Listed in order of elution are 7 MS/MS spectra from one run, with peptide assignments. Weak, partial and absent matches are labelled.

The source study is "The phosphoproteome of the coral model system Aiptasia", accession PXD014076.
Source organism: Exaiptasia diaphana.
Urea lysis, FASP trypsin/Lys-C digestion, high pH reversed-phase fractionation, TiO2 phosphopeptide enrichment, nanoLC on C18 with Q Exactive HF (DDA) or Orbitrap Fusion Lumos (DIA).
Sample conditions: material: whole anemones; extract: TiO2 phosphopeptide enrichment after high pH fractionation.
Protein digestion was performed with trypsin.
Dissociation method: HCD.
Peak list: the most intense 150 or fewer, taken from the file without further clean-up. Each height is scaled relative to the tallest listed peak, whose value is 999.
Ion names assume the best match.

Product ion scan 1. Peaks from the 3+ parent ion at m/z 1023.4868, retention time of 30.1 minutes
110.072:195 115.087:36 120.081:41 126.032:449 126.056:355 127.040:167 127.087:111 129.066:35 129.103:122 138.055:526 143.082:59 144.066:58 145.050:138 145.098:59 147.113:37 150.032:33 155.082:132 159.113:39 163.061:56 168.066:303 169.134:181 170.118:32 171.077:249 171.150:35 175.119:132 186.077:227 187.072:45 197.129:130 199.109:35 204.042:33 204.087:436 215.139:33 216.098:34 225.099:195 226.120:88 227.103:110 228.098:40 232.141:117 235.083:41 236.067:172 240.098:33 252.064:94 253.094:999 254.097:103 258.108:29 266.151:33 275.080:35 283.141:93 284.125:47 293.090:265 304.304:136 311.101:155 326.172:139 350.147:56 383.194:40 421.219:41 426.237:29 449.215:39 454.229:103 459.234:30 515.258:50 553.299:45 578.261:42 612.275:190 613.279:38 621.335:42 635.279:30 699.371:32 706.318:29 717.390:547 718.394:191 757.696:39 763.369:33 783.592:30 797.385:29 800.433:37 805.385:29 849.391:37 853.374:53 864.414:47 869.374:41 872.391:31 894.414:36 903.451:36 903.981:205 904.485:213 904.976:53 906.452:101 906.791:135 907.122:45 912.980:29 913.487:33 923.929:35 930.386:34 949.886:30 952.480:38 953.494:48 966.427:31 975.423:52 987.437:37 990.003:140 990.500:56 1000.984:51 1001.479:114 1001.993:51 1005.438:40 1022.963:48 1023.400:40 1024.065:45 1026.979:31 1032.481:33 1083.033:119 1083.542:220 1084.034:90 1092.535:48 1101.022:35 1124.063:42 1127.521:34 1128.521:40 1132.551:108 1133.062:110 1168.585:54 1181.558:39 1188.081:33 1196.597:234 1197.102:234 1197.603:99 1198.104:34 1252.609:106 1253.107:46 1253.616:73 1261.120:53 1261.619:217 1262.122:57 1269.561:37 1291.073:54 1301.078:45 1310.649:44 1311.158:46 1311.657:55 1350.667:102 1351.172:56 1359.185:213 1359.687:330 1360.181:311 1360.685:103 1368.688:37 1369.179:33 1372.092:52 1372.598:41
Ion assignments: 175.119 (y1 +R) | 717.390 (y7) | 763.369 (y14²⁺) | 1181.558 (y22²⁺) | 253.094 (b2 +DH) | 350.147 (b3 +P) | 449.215 (b4 +V) | 578.261 (b5 +E) | 635.279 (b6 +G) | 706.318 (b7 +A) | 805.385 (b8 +V) | 800.433 (y8-H3PO4) | 903.981 (y17-H3PO4²⁺) | 1001.479 (y18-H2O²⁺) | 990.003 (y19-H3PO4²⁺) | 1083.033 (y21-H3PO4²⁺) | 1196.597 (y24-H3PO4²⁺) | 1261.120 (y25-H3PO4²⁺) | 1310.649 (y26-H3PO4²⁺) | 1359.185 (y27-H3PO4²⁺) | 235.083 (b2-H2O) | 1026.979 (b20-H2O²⁺) | 225.099 (a2) | 421.219 (a4) | 240.098 (internal-EGA-H2O) | 258.108 (internal-EGA) | 326.172 (internal-PVE) | 383.194 (internal-PVEG) | 454.229 (internal-PVEGA) | 553.299 (internal-PVEGAV) | 110.072 (immonium H) | 254.097 (b2 iso1) | 718.394 (y7 iso1) | 904.485 (y17-H3PO4²⁺ iso1) | 990.500 (y19-H3PO4²⁺ iso1) | 1083.542 (y21-H3PO4²⁺ iso1) | 1084.034 (y21-H3PO4²⁺ iso2) | 1197.102 (y24-H3PO4²⁺ iso1) | 1197.603 (y24-H3PO4²⁺ iso2) | 1198.104 (y24-H3PO4²⁺ iso3) | 1261.619 (y25-H3PO4²⁺ iso1) | 1262.122 (y25-H3PO4²⁺ iso2) | 1311.158 (y26-H3PO4²⁺ iso1) | 1311.657 (y26-H3PO4²⁺ iso2) | 1359.687 (y27-H3PO4²⁺ iso1) | 1360.181 (y27-H3PO4²⁺ iso2) | 1360.685 (y27-H3PO4²⁺ iso3)
Top candidate: DHPVEGAVGEGDHIEEVSGRVT[Phospho]PSGTLSR isolated at M+1 (70%); or DHPVEGAVGEGDHIEEVS[Phospho]GRVTPSGTLSR isolated at M+1 (20%)
Source protein: Rho GTPase-activating protein 39-like (A0A913X1T5)
Neutral mass: 3067.439 Da (M+1 peak)

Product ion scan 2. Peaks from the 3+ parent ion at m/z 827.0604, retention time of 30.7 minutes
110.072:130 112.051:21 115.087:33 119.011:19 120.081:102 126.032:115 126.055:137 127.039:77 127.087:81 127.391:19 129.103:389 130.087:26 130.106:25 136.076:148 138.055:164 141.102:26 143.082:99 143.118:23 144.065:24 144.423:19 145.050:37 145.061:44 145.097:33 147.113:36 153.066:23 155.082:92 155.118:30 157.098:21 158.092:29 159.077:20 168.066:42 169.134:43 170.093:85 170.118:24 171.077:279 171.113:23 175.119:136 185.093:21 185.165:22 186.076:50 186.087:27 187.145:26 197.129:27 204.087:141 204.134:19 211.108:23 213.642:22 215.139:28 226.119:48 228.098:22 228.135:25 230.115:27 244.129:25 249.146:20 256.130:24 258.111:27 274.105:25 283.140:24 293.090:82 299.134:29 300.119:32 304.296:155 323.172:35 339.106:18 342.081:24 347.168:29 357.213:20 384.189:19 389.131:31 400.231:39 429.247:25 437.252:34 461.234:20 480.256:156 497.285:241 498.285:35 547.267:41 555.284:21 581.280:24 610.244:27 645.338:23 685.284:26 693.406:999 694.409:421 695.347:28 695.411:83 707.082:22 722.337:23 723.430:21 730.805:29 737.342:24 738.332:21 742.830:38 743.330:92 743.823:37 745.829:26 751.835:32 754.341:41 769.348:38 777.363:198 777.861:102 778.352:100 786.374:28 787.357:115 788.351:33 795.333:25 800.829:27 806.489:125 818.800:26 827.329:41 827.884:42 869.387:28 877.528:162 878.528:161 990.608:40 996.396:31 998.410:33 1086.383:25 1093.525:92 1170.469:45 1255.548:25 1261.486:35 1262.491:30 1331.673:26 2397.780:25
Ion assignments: 175.119 (y1 +R) | 400.231 (y3 +PQ) | 497.285 (y4 +P) | 249.146 (y4²⁺) | 693.406 (y6 +PV) | 806.489 (y7 +I) | 877.528 (y8 +A) | 990.608 (y9 +L) | 145.061 (b2 +SG) | 274.105 (b3 +E) | 389.131 (b4 +D) | 800.829 (b14²⁺) | 158.092 (y1-NH3) | 480.256 (y4-NH3) | 1093.525 (y19-H2O²⁺) | 1261.486 (b12-H3PO4) | 751.835 (b14-H3PO4²⁺) | 787.357 (b15-H3PO4²⁺) | 323.172 (internal-PPQ) | 357.213 (internal-DKL) | 498.285 (y4 iso1) | 694.409 (y6 iso1) | 695.411 (y6 iso2) | 878.528 (y8 iso1) | 1262.491 (b12-H3PO4 iso1)
Top candidate: SGEDS[Phospho]TDKQDTDKLAIPVPPQR isolated at M+2 (50%); or SGEDSTDKQDT[Phospho]DKLAIPVPPQR isolated at M+2 (30%); or SGEDST[Phospho]DKQDTDKLAIPVPPQR isolated at M+2 (20%)
Source protein: Phosphodiesterase (A0A913WT47)
Neutral mass: 2478.159 Da (M+2 peak)

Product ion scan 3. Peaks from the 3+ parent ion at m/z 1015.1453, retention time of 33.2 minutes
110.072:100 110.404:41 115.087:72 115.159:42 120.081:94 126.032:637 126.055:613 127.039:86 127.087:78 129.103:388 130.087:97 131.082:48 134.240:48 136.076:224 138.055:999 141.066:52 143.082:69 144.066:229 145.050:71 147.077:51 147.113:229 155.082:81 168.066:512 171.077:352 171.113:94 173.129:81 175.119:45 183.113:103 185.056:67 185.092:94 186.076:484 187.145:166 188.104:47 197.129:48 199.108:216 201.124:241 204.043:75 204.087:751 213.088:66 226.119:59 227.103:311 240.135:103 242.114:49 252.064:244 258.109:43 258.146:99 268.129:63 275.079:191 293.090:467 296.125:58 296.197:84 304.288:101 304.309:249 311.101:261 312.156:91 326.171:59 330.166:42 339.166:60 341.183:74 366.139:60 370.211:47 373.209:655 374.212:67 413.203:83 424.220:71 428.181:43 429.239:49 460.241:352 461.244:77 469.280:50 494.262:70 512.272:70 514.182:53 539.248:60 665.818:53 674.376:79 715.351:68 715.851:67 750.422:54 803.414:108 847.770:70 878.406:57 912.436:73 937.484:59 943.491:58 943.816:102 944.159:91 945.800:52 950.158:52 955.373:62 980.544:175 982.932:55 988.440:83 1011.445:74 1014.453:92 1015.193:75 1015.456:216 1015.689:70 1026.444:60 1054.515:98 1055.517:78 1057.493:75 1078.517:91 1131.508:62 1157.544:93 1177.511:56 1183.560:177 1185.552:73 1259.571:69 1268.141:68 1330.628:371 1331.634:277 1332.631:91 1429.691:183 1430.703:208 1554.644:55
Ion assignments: 147.113 (y1 +K) | 373.209 (y3 +PE) | 460.241 (y4 +S) | 674.376 (y6 +TL) | 803.414 (y7 +E) | 1054.515 (y9 +NH) | 1183.560 (y10 +E) | 1330.628 (y11 +F) | 665.818 (y11²⁺) | 1429.691 (y12 +V) | 715.351 (y12²⁺) | 201.124 (b2 +VT) | 429.239 (b4 +LD) | 1078.517 (b9) | 129.103 (y1-H2O) | 130.087 (y1-NH3) | 258.146 (y2-H2O) | 183.113 (b2-H2O) | 296.197 (b3-H2O) | 512.272 (b5-H3PO4) | 980.544 (b9-H3PO4) | 173.129 (a2) | 312.156 (internal-TLD-H2O) | 330.166 (internal-TLD) | 341.183 (internal-PDK) | 469.280 (internal-PDKK) | 110.072 (immonium H) | 120.081 (immonium F) | 374.212 (y3 iso1) | 461.244 (y4 iso1) | 715.851 (y12²⁺ iso1) | 1055.517 (y9 iso1) | 1331.634 (y11 iso1) | 1332.631 (y11 iso2) | 1430.703 (y12 iso1)
Top candidate: VTLDT[Phospho]PDKKPTS[Phospho]AVVFENHETLSPEK isolated at M+1 (65%); or VTLDT[Phospho]PDKKPT[Phospho]SAVVFENHETLSPEK isolated at M+1 (30%)
Source protein: EF-hand domain-containing protein (A0A913XU51)
Neutral mass: 3042.414 Da (M+1 peak)

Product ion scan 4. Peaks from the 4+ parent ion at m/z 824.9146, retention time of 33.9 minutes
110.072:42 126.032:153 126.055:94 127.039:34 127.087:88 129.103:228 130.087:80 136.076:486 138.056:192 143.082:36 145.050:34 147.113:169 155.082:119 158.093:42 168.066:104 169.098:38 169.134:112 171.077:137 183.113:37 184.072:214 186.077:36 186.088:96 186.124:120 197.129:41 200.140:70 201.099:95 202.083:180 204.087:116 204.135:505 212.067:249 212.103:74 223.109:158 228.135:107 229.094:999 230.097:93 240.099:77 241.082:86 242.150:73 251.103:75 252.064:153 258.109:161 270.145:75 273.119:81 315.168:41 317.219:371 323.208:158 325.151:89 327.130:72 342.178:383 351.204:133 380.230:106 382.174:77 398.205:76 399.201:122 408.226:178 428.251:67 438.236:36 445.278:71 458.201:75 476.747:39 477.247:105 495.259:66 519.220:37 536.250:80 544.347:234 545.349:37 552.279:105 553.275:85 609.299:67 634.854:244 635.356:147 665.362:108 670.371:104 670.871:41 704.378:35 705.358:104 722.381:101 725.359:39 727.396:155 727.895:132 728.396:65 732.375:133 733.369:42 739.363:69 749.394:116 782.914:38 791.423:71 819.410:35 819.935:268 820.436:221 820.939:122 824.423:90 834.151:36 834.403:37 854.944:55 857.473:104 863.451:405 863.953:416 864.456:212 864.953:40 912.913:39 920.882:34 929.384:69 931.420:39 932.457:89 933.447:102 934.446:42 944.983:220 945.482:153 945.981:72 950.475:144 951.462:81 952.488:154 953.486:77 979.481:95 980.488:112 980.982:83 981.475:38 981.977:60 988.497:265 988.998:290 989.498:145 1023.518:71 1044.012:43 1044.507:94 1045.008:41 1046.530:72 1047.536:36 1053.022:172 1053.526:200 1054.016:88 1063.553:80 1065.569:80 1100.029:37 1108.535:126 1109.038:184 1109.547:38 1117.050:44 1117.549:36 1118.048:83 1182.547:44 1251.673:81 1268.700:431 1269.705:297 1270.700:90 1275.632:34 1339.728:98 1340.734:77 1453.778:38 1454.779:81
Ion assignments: 147.113 (y1 +K) | 204.135 (y2 +G) | 317.219 (y3 +I) | 445.278 (y4 +Q) | 544.347 (y5 +V) | 857.473 (y8 +PTD) | 1268.700 (y12) | 634.854 (y12²⁺) | 1339.728 (y13 +A) | 670.371 (y13²⁺) | 1453.778 (y14 +N) | 727.396 (y14²⁺) | 791.423 (y15²⁺ +Q) | 819.935 (y16²⁺ +G) | 863.451 (y17²⁺ +S) | 944.983 (y18²⁺ +Y) | 988.497 (y19²⁺ +S) | 1053.022 (y20²⁺ +E) | 1117.050 (y21²⁺ +Q) | 229.094 (b2 +NN) | 342.178 (b3 +I) | 399.201 (b4 +G) | 553.275 (b6 +PG) | 749.394 (b8 +PV) | 950.475 (b10 +SN) | 1063.553 (b11 +I) | 129.103 (y1-H2O) | 130.087 (y1-NH3) | 186.124 (y2-H2O) | 428.251 (y4-NH3) | 1251.673 (y12-NH3) | 782.914 (y15-NH3²⁺) | 854.944 (y17-NH3²⁺) | 1044.012 (y20-H2O²⁺) | 1044.507 (y20-NH3²⁺) | 1108.535 (y21-NH3²⁺) | 212.067 (b2-NH3) | 325.151 (b3-NH3) | 382.174 (b4-NH3) | 536.250 (b6-NH3) | 732.375 (b8-NH3) | 819.410 (b9-NH3) | 932.457 (b10-H2O) | 933.447 (b10-NH3) | 1046.530 (b11-NH3) | 201.099 (a2) | 127.087 (internal-GP-CO) | 155.082 (internal-GP) | 158.093 (internal-GQ-CO) | 169.098 (internal-AP) | 169.134 (internal-PV-CO) | 184.072 (internal-SN-H2O) | 186.088 (internal-GQ) | 197.129 (internal-PV) | 200.140 (internal-NI-CO) | 202.083 (internal-SN) | 212.103 (internal-GPG) | 223.109 (internal-SY-CO) | 228.135 (internal-NI) | 240.099 (internal-QE-H2O) | 242.150 (internal-IQ) | 251.103 (internal-SY) | 258.109 (internal-QE) | 270.145 (internal-APT) | 273.119 (internal-SGQ) | 315.168 (internal-SNI) | 351.204 (internal-PGPV) | 398.205 (internal-PVSN) | 438.236 (internal-PGPVS) | 552.279 (internal-PGPVSN) | 136.076 (immonium Y) | 230.097 (b2 iso1) | 545.349 (y5 iso1) | 635.356 (y12²⁺ iso1) | 670.871 (y13²⁺ iso1) | 727.895 (y14²⁺ iso1) | 728.396 (y14²⁺ iso2) | 820.436 (y16²⁺ iso1) | 820.939 (y16²⁺ iso2) | 863.953 (y17²⁺ iso1) | 864.456 (y17²⁺ iso2) | 864.953 (y17²⁺ iso3) | 934.446 (b10-NH3 iso1) | 945.482 (y18²⁺ iso1) | 945.981 (y18²⁺ iso2) | 988.998 (y19²⁺ iso1) | 989.498 (y19²⁺ iso2) | 1045.008 (y20-NH3²⁺ iso1) | 1047.536 (b11-NH3 iso1) | 1053.526 (y20²⁺ iso1) | 1109.038 (y21-NH3²⁺ iso1) | 1109.547 (y21-NH3²⁺ iso2) | 1117.549 (y21²⁺ iso1) | 1118.048 (y21²⁺ iso2) | 1269.705 (y12 iso1) | 1270.700 (y12 iso2) | 1340.734 (y13 iso1) | 1454.779 (y14 iso1)
Top candidate: NNIGPGPVSNIQESYSGQNAPTGRPTDVQIGK isolated at M+1 (99%)
Bond coverage: 22 of 31
Source protein: Neuroglian-like (A0A913YNL4)
Neutral mass: 3295.629 Da (M+1 peak)

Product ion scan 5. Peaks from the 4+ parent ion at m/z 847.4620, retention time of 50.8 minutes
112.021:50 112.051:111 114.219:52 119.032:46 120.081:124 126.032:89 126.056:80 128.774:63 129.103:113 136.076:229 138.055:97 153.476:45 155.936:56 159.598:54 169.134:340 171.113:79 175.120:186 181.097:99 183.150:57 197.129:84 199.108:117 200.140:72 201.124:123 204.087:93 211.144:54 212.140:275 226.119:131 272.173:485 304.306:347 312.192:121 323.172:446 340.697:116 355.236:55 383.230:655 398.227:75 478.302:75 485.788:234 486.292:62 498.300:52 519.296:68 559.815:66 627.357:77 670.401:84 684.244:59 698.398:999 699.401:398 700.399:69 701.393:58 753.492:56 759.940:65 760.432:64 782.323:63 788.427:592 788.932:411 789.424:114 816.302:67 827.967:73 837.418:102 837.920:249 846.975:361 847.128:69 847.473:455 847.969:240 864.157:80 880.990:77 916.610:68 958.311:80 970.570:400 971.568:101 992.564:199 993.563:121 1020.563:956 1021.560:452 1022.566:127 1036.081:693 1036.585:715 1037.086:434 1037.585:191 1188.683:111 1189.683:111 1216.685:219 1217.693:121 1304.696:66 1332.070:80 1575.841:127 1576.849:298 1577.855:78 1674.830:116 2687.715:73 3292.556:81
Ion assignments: 175.120 (y1 +R) | 272.173 (y2 +P) | 837.418 (y14²⁺) | 627.357 (b5) | 698.398 (b6 +A) | 398.227 (b7²⁺ +P) | 1020.563 (b9 +PQ) | 1216.685 (b11 +PV) | 788.427 (y14-H3PO4²⁺) | 1036.081 (y19-H3PO4²⁺) | 340.697 (b6-H2O²⁺) | 670.401 (a6) | 992.564 (a9) | 1188.683 (a11) | 312.192 (internal-PTI) | 323.172 (internal-PPQ) | 383.230 (internal-ITAP) | 519.296 (internal-PPQPV) | 699.401 (b6 iso1) | 700.399 (b6 iso2) | 788.932 (y14-H3PO4²⁺ iso1) | 837.920 (y14²⁺ iso1) | 993.563 (a9 iso1) | 1021.560 (b9 iso1) | 1022.566 (b9 iso2) | 1036.585 (y19-H3PO4²⁺ iso1) | 1037.086 (y19-H3PO4²⁺ iso2) | 1037.585 (y19-H3PO4²⁺ iso3) | 1189.683 (a11 iso1) | 1217.693 (b11 iso1)
Top candidate: RQQITAPPQPVPTIAIPEVTEEIPARLS[Phospho]PR isolated at M+2 (80%); or RQQITAPPQPVPTIAIPEVT[Phospho]EEIPARLSPR isolated at M+2 (10%)
Source protein: PDZ domain-containing protein (A0A913YDA3)
Neutral mass: 3385.819 Da (M+2 peak)

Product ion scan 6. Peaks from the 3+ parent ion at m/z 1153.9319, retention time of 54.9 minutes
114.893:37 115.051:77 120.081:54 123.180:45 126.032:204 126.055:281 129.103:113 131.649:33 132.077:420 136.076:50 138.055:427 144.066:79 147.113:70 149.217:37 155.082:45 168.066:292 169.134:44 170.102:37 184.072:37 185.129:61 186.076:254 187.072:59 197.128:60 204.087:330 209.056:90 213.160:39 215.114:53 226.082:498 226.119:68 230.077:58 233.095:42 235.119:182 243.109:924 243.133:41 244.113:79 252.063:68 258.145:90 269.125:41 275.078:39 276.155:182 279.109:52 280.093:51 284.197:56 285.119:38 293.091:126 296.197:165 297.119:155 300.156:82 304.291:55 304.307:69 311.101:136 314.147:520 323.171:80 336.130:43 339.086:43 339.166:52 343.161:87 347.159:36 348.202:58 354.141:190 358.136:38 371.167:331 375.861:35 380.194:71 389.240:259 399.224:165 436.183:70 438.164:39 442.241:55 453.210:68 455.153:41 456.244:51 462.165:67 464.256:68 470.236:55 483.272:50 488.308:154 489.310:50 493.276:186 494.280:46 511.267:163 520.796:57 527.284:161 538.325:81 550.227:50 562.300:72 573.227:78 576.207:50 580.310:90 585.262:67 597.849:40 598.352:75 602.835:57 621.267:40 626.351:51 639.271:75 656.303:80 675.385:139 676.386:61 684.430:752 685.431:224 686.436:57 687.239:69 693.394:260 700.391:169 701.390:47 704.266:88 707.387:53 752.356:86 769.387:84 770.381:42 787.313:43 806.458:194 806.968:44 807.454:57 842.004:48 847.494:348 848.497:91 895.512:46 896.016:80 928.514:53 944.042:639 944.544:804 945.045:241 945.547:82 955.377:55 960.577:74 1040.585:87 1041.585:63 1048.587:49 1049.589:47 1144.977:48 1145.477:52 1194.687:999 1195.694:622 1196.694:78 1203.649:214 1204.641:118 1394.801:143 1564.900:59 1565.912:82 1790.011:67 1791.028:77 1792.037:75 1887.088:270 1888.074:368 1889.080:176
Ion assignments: 147.113 (y1 +K) | 276.155 (y2 +E) | 389.240 (y3 +L) | 488.308 (y4 +V) | 684.430 (y6 +PV) | 847.494 (y7 +Y) | 960.577 (y8 +L) | 1194.687 (y10 +PH) | 597.849 (y10²⁺) | 1394.801 (y12 +SI) | 1564.900 (y14 +GL) | 1790.011 (y16 +PQ) | 895.512 (y16²⁺) | 1887.088 (y17 +P) | 944.042 (y17²⁺) | 243.109 (b2 +NQ) | 314.147 (b3 +A) | 371.167 (b4 +G) | 470.236 (b5 +V) | 585.262 (b6 +D) | 656.303 (b7 +A) | 769.387 (b8 +L) | 129.103 (y1-H2O) | 258.145 (y2-H2O) | 226.082 (b2-NH3) | 297.119 (b3-NH3) | 354.141 (b4-NH3) | 453.210 (b5-NH3) | 639.271 (b7-NH3) | 752.356 (b8-NH3) | 215.114 (a2) | 442.241 (a5) | 169.134 (internal-PV-CO) | 185.129 (internal-AL) | 187.072 (internal-DA) | 197.128 (internal-PV) | 213.160 (internal-LV) | 226.119 (internal-QP) | 230.077 (internal-ND) | 233.095 (internal-MT) | 235.119 (internal-PH) | 243.133 (internal-LE) | 284.197 (internal-ALV) | 296.197 (internal-PVV) | 300.156 (internal-DAL) | 323.171 (internal-QPP) | 343.161 (internal-AGVD) | 348.202 (internal-IPH) | 358.136 (internal-DNQ) | 380.194 (internal-PPQG) | 399.224 (internal-VDAL) | 462.165 (internal-MTND) | 493.276 (internal-PPQGL) | 511.267 (internal-PHLY) | 538.325 (internal-PVVLE) | 580.310 (internal-PPQGLS) | 707.387 (internal-PHLYPV) | 136.076 (immonium Y) | 244.113 (b2 iso1) | 489.310 (y4 iso1) | 494.280 (internal-PPQGL iso1) | 598.352 (y10²⁺ iso1) | 685.431 (y6 iso1) | 686.436 (y6 iso2) | 848.497 (y7 iso1) | 896.016 (y16²⁺ iso1) | 944.544 (y17²⁺ iso1) | 945.045 (y17²⁺ iso2) | 945.547 (y17²⁺ iso3) | 1195.694 (y10 iso1) | 1196.694 (y10 iso2) | 1565.912 (y14 iso1) | 1791.028 (y16 iso1) | 1792.037 (y16 iso2)
Top candidate: NQAGVDALVMTNDNQPPQGLSIPHLYPVVLEK isolated at M+2 (60%); or NQAGVDALVMTNDN[Deamidated]QPPQGLSIPHLYPVVLEK isolated at M+1 (20%); or NQAGVDALVMTN[Deamidated]DNQPPQGLSIPHLYPVVLEK isolated at M+1 (15%)
Source protein: Uncharacterized protein (A0A913X307)
Neutral mass: 3458.774 Da (M+2 peak)

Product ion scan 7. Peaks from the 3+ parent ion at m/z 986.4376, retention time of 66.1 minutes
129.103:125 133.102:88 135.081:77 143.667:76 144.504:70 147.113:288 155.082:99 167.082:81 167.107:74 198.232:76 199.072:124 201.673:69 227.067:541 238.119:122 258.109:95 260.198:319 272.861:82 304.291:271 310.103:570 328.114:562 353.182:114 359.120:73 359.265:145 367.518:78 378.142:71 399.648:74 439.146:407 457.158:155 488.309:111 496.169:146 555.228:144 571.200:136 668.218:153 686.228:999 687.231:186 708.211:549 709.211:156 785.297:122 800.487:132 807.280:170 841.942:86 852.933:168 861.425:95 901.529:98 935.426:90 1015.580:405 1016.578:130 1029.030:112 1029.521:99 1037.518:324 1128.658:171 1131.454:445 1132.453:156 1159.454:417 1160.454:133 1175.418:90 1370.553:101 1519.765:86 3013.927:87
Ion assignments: 147.113 (y1 +K) | 260.198 (y2 +L) | 359.265 (y3 +V) | 488.309 (y4 +E) | 800.487 (y7 +ALQ) | 901.529 (y8 +T) | 1015.580 (y9 +N) | 1128.658 (y10 +I) | 841.942 (y16²⁺) | 129.103 (y1-H2O) | 1175.418 (b12-H3PO4) | 1016.578 (y9 iso1)
Top candidate: S[Phospho]DTEGGDVPS[Phospho]PAPGGPMDINTALQEVLK isolated at M+2 (65%); or SDT[Phospho]EGGDVPS[Phospho]PAPGGPMDINTALQEVLK isolated at M+2 (15%); or S[Phospho]DT[Phospho]EGGDVPSPAPGGPMDINTALQEVLK isolated at M+2 (10%)
Source protein: 40S ribosomal protein S12 (A0A913WST4)
Neutral mass: 2956.291 Da (M+2 peak)